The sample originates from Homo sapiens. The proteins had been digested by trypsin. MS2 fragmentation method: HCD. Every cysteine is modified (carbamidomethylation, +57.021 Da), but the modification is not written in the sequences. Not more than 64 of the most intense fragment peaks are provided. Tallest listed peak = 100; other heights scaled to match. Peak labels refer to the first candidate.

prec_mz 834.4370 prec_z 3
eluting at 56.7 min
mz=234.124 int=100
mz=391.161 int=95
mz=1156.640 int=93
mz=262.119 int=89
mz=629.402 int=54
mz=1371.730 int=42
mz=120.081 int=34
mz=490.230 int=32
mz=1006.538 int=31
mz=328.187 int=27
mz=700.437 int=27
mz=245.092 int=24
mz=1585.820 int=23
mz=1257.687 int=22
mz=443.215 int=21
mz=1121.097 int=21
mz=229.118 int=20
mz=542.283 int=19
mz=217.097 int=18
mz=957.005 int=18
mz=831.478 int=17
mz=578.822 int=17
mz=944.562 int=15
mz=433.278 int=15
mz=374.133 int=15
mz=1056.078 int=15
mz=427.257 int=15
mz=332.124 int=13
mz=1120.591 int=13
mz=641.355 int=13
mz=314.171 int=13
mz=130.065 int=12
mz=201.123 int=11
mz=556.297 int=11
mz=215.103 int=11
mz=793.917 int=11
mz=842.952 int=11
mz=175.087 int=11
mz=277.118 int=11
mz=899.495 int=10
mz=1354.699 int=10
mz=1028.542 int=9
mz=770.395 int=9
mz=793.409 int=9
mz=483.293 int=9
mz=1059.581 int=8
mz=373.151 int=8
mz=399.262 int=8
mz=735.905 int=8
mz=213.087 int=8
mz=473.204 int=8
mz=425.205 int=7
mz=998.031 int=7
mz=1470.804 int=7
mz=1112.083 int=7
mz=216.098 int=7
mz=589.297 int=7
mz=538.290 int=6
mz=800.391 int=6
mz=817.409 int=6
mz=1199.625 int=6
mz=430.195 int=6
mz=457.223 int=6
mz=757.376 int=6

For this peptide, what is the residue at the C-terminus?
K = lysine.

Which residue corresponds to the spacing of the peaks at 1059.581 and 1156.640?
The residue matching the gap of 97.059 is proline (P), residue mass 97.053.

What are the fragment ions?
433.278 y4 | 629.402 y6 +PV | 700.437 y7 +A | 831.478 y8 +M | 944.562 y9 +L | 1059.581 y10 +D | 1156.640 y11 +P | 578.822 y11(2+) | 1257.687 y12 +T | 1371.730 y13 +N | 1470.804 y14 +V | 735.905 y14(2+) | 1585.820 y15 +D | 793.409 y15(2+) | 842.952 y16(2+) +V | 899.495 y17(2+) +L | 957.005 y18(2+) +D | 1006.538 y19(2+) +V | 1056.078 y20(2+) +V | 1120.591 y21(2+) +E | 262.119 b2 +NF | 391.161 b3 +E | 490.230 b4 +V | 589.297 b5 +V | 817.409 b7 +DL | 1354.699 y13-NH3 | 998.031 y19-NH3(2+) | 1112.083 y21-NH3(2+) | 245.092 b2-NH3 | 373.151 b3-H2O | 374.133 b3-NH3 | 473.204 b4-NH3 | 800.391 b7-NH3 | 234.124 a2 | 201.123 int. EV-CO | 213.087 int. PD | 215.103 int. VD | 216.098 int. NT | 229.118 int. EV | 277.118 int. FE | 314.171 int. VVD | 328.187 int. EVV | 427.257 int. VVDL | 430.195 int. DVNT | 443.215 int. EVVD | 483.293 int. PVSAK | 120.081 imm. F | 793.917 y15(2+) 13C | 1121.097 y21(2+) 13C

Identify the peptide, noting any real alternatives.
NFEVVDLVDVNTPDLMAPVSAKK (confidence 99%)

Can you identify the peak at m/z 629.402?
m/z 629.402: y6, the last 6 residues (PVSAKK), charge 1+.

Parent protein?
Thioredoxin-interacting protein (TXNIP, Q9H3M7), residues 142 to 164.

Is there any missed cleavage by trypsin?
1 altogether: after K22.

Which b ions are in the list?
b2, b3, b4, b5 and b7.